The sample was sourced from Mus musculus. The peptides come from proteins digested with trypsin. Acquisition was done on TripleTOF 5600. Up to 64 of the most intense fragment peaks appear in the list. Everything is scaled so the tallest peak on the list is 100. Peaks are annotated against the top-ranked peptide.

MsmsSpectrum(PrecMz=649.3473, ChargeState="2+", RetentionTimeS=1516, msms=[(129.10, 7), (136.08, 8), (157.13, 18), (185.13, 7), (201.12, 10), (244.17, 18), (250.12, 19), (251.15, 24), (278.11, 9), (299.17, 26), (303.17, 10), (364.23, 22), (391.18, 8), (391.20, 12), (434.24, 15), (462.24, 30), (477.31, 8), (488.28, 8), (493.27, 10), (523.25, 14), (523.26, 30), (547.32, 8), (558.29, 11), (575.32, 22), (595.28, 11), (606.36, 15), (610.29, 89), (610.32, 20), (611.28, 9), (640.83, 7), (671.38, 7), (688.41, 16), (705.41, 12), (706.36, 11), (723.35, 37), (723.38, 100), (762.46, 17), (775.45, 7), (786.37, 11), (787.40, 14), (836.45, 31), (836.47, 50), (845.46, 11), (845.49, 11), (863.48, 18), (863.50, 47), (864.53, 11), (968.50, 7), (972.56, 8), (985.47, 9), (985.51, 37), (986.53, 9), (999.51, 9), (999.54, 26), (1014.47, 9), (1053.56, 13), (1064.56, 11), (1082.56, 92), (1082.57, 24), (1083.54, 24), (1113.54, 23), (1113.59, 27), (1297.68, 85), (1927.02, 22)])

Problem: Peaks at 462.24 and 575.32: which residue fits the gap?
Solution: A residue mass of 113.08, that of leucine or isoleucine (L/I), matches the observed gap of 113.08.

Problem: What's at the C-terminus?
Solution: Arginine, symbol R.

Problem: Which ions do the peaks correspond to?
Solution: 303.17 y_2, 523.26 y_4, 610.29 y_5, 723.38 y_6, 836.45 y_7, 999.54 y_8, 1113.59 y_9, 185.13 b_2, 299.17 b_3, 462.24 b_4, 575.32 b_5, 688.41 b_6, 706.36 y_6-NH3, 558.29 b_5-NH3, 671.38 b_6-NH3, 157.13 a_2, 434.24 a_4, 547.32 a_5, 640.83 precursor-NH3++, 391.20 internal-INY

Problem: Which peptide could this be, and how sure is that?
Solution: AINYLISGYQR
Confidence in the match: 99%
Runners-up: none found

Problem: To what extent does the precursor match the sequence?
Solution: The error is -2.0 ppm relative to the theoretical m/z of 649.3486.

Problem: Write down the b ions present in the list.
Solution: b2, b3, b4, b5 and b6.

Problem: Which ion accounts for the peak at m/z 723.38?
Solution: Identity of m/z 723.38: y_6 - the last 6 residues (ISGYQR), charge 1+.

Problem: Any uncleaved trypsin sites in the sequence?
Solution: Zero missed sites.